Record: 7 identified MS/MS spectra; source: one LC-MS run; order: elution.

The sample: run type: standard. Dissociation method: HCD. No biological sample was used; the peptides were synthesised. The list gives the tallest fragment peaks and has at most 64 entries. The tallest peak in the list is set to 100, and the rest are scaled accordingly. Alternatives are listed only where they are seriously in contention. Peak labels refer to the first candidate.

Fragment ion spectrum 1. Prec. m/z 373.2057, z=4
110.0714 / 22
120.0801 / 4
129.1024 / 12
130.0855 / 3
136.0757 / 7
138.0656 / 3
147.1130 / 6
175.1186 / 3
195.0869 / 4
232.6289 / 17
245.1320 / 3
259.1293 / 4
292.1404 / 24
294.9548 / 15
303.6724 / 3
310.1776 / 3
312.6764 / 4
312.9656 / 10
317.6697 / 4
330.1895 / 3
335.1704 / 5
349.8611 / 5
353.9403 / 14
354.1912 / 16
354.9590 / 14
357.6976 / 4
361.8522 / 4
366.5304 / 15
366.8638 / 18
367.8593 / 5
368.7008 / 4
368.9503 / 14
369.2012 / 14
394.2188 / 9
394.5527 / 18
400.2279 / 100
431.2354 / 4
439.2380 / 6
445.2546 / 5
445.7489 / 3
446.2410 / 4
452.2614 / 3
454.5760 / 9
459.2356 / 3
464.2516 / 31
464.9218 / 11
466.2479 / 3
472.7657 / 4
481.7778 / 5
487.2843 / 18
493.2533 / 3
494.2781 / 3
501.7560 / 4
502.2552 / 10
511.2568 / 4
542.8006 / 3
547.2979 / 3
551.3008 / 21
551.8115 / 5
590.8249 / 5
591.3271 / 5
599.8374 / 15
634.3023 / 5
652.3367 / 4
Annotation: {"y10 3+": 400.2279, "b3": 292.1404, "imm(H)": 110.0714, "y8 2+": 487.2843, "y10 2+": 599.8374, "precursor-NH3 4+ isotope": 369.2012, "precursor-NH3 4+": 368.9503, "y1-H2O": 129.1024, "y12 3+": 464.9218, "b11 3+": 394.2188, "imm(Y)": 136.0757, "y1": 147.1130, "y10-NH3 2+": 591.3271, "b11 2+": 590.8249, "internal GH": 195.0869, "b5 2+": 259.1293, "precursor-H2O 4+": 368.7008, "y1-NH3": 130.0855, "y9-NH3 2+": 542.8006, "b10 2+": 547.2979, "y2": 310.1776}
Likeliest peptide: PGHPQALRVHSYK, probability 98%
Formula: C67H104N22O17 | Explained intensity: 47% | Measured neutral mass: 1488.794 Da

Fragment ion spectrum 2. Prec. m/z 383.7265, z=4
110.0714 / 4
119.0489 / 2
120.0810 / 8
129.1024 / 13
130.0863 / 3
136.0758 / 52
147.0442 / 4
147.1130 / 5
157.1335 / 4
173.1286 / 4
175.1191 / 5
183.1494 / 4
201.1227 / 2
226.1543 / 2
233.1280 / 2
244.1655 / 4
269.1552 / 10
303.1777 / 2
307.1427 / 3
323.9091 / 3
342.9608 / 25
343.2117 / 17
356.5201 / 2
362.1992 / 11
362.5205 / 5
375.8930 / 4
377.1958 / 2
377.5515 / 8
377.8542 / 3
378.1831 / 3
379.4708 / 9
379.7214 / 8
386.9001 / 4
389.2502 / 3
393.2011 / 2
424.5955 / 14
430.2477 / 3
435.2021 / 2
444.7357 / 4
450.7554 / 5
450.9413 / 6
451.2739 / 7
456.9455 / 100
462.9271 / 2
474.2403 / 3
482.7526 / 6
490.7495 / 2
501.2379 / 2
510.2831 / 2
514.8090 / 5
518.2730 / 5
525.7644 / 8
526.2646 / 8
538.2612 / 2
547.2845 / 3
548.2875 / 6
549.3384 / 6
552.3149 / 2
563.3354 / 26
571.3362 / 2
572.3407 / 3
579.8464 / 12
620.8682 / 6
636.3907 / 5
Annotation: {"y12 3+": 456.9455, "imm(Y)": 136.0758, "y12 4+": 342.9608, "y12 4+ isotope": 343.2117, "y11 3+": 424.5955, "y1-H2O": 129.1024, "y10 2+": 579.8464, "precursor-NH3 4+": 379.4708, "precursor-NH3 4+ isotope": 379.7214, "y1": 147.1130, "y11 2+": 636.3907, "y10 3+": 386.9001, "imm(H)": 110.0714, "y2": 244.1655, "y1-NH3": 130.0863, "b11 3+": 430.2477, "y2-H2O": 226.1543, "b9-NH3 2+": 552.3149, "a2": 233.1280, "y10-NH3 2+": 571.3362}
Likeliest peptide: YPLHTRPRVPAPK, probability 90%
Formula: C71H114N22O16 | Explained intensity: 57% | Measured neutral mass: 1530.877 Da

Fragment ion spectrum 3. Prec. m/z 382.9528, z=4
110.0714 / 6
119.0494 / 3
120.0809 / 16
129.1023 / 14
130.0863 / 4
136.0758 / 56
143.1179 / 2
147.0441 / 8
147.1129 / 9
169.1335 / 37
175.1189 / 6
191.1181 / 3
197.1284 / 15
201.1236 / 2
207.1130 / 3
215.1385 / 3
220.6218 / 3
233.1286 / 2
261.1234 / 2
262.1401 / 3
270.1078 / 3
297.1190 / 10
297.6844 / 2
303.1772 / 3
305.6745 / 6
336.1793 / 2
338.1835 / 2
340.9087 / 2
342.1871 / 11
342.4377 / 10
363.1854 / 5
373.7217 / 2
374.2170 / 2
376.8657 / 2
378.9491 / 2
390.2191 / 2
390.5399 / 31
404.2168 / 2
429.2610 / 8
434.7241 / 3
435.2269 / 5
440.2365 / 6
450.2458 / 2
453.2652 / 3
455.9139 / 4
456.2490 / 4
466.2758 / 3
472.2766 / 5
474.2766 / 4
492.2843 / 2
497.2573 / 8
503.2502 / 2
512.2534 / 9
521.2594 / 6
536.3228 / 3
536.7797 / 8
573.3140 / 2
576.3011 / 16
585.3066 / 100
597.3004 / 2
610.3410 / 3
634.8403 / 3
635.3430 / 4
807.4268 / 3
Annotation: {"y10 2+": 585.3066, "imm(Y)": 136.0758, "internal PV-CO": 169.1335, "y10 3+": 390.5399, "y10-H2O 2+": 576.3011, "internal PV": 197.1284, "y1-H2O": 129.1023, "y12 4+": 342.1871, "y12 4+ isotope": 342.4377, "y1": 147.1129, "y9 2+": 536.7797, "imm(H)": 110.0714, "y3": 363.1854, "y12 3+ isotope": 456.2490, "y12 3+": 455.9139, "y1-NH3": 130.0863, "y11 2+ isotope": 635.3430, "y11 2+": 634.8403, "y2": 262.1401, "a2": 233.1286, "y5": 597.3004, "b2": 261.1234, "internal PGYRV": 573.3140}
Likeliest peptide: YPVPGYRVPHTDK, probability 99%
Formula: C71H105N19O19 | Explained intensity: 67% | Measured neutral mass: 1527.782 Da

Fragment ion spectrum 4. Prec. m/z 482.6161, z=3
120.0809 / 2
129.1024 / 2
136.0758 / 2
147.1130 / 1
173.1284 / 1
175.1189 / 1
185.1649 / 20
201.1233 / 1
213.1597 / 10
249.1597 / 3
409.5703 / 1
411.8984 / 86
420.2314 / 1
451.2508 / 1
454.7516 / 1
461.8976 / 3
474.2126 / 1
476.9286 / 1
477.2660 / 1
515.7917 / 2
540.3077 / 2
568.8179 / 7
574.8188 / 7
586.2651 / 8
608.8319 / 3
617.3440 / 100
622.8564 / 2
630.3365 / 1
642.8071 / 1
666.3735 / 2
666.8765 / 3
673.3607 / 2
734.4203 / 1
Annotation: {"y11 2+": 617.3440, "y11 3+": 411.8984, "a2": 185.1649, "b2": 213.1597, "y10 2+": 568.8179, "y11-NH3 2+": 608.8319, "y12 2+": 666.8765, "y9 2+": 540.3077, "y1": 175.1189}
Likeliest peptide: IVPGAAHILENRR, probability 90%
Formula: C63H108N22O17 | Explained intensity: 82% | Measured neutral mass: 1444.826 Da

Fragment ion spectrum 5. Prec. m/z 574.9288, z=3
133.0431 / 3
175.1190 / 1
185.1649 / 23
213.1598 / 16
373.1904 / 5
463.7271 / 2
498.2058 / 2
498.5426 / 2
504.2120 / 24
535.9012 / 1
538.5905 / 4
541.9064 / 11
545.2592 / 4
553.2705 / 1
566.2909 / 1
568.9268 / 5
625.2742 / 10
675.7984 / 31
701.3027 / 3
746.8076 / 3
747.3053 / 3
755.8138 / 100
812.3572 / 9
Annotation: {"y11 2+": 755.8138, "y10 2+": 675.7984, "y11 3+": 504.2120, "a2": 185.1649, "b2": 213.1598, "y12 3+": 541.9064, "y9 2+": 625.2742, "y12 2+": 812.3572, "precursor-H2O 3+": 568.9268, "b3": 373.1904, "y8 2+": 545.2592, "y11-NH3 2+": 747.3053, "imm(C(cam))": 133.0431, "y11-H2O 2+": 746.8076, "y7 2+": 463.7271, "y1": 175.1190}
Likeliest peptide: VLC(cam)TC(cam)YPGYRYDR, probability 99%
Formula: C75H111N21O22S2 | Explained intensity: 94% | Measured neutral mass: 1721.765 Da

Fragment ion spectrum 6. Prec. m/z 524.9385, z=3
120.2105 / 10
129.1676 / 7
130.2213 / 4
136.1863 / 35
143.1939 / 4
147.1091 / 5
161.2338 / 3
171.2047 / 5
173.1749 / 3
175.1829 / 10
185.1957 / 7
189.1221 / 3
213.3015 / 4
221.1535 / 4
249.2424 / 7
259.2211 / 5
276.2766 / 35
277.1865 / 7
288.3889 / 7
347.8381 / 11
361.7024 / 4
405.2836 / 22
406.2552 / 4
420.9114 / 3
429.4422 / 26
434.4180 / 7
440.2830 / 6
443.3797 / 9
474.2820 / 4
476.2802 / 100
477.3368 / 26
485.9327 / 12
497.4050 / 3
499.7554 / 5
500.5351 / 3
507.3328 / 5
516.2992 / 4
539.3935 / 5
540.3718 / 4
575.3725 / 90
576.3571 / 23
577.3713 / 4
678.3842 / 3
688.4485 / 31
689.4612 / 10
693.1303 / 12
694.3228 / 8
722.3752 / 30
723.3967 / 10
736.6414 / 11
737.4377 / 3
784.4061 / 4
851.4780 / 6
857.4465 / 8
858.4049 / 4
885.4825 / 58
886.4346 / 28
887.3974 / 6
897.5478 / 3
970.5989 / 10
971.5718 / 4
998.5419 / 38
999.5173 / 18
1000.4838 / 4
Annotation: {"y8": 998.5419, "y7": 851.4780, "b8 2+": 499.7554}
Likeliest peptide: TSERTFYLVAETR, probability 90%
Formula: C69H109N19O23 | Explained intensity: 6% | Measured neutral mass: 1571.794 Da

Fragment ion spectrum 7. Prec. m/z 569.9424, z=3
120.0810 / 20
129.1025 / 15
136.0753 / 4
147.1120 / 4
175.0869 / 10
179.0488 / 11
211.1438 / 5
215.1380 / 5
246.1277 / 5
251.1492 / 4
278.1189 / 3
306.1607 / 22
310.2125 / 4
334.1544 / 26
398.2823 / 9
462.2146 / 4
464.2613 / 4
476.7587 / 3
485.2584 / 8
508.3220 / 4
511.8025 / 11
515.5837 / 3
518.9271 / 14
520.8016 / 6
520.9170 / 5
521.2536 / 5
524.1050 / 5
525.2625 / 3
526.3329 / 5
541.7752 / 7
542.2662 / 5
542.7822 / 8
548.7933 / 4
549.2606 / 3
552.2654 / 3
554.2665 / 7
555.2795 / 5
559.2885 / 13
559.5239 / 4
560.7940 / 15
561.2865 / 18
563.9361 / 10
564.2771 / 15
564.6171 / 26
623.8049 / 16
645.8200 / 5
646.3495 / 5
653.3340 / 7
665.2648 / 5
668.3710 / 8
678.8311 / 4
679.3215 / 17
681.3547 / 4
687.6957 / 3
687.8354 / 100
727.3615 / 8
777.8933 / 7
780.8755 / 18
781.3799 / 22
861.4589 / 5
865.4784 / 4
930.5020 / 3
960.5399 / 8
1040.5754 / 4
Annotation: {"y11 2+": 687.8354, "b2": 334.1544, "y12 2+ isotope": 781.3799, "a2": 306.1607, "imm(F)": 120.0810, "y12 2+": 780.8755, "y11-NH3 2+": 679.3215, "y10 2+": 623.8049, "y1-H2O": 129.1025, "y9 2+": 559.2885, "precursor-H2O 3+": 563.9361, "y12 3+ isotope": 521.2536, "y12 3+": 520.9170, "y11-H2O 2+": 678.8311, "y1": 147.1120, "b3": 462.2146}
Likeliest peptide: FWQEGVWDRDLEK, probability 90%
Formula: C79H110N20O23 | Explained intensity: 48% | Measured neutral mass: 1706.805 Da